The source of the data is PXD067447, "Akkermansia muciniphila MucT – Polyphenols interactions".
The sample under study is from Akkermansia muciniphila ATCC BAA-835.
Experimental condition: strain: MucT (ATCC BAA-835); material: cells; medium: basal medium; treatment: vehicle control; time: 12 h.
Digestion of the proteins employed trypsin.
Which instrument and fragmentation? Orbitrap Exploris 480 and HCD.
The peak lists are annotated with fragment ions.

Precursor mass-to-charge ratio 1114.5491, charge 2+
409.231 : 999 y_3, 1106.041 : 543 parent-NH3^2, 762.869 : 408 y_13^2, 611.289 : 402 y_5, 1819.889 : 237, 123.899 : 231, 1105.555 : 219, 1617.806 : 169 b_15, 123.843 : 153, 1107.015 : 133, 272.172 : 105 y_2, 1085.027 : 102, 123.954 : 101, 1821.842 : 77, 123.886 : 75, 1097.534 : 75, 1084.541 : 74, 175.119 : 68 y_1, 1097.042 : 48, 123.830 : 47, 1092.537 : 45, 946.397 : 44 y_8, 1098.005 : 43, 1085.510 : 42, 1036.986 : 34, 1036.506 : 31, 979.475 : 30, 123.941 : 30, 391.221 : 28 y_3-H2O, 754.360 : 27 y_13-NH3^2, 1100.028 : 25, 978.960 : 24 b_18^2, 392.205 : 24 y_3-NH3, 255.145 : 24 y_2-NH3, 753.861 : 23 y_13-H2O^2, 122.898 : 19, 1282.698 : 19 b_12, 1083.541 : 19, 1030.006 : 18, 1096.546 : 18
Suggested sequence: GLSIAFDLATHRGYDSDHPR 0.90
Mods: none; Precursor mass error: +3.0 ppm; Protein: methylmalonyl-CoA mutase (Amuc_1983, B2UNS8); Position in protein: 103-122; Protein's organism: Akkermansia muciniphila